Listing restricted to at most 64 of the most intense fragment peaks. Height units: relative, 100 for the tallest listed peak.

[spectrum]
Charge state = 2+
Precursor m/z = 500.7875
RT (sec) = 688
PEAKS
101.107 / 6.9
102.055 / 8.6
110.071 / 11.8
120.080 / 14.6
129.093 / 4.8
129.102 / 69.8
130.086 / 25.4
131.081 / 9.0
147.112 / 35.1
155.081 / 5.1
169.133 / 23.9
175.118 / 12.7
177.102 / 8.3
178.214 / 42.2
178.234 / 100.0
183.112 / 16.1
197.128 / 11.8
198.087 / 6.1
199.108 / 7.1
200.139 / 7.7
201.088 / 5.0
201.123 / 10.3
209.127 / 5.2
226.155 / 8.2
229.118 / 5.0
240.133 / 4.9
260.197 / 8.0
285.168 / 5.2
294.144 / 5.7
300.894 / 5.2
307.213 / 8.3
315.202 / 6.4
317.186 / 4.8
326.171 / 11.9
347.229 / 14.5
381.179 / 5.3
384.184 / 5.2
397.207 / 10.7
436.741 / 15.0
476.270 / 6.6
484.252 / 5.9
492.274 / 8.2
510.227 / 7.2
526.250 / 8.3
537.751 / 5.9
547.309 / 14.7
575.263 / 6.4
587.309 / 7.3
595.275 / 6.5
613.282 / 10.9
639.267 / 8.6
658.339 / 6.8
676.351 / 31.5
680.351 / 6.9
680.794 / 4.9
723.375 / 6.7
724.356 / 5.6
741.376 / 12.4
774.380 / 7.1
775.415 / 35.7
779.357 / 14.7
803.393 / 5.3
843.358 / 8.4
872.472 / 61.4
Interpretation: KPVEAESLK, very strong
Formula: C44H77N11O15
Theoretical neutral mass: 999.5601 Da
Mass error: +0.4 ppm
Intensity explained: 50%
Cleavages seen: 8 of 8
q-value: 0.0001
Neutral mass: 999.560 Da
Order taken from the database: none
Peaks accounted for: y1-H2O (129.102); y8 (872.472); y7 (775.415); y1 (147.112); y6 (676.351); y1-NH3 (130.086); y8++ (436.741); y5 (547.309); y3 (347.229); b7 (741.376); internal PVE (326.171); internal PVEAES (613.282); internal PVEA (397.207); imm E (102.055); b3-H2O (307.213); internal PVEAE (526.250); b2 (226.155); parent-NH3++ (492.274); y2 (260.197); a1 (101.107); y6-H2O (658.339); b7-H2O (723.375); y4 (476.270); b7-NH3 (724.356); b2-NH3 (209.127)

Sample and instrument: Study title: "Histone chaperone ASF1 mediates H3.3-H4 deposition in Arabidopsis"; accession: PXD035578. Origin (species): Arabidopsis thaliana. Sample details: strain: Col-0; method: IP-MS, 140 min gradient, Orbitrap. Proteolysis was carried out with trypsin. The peptide ions were fragmented by HCD.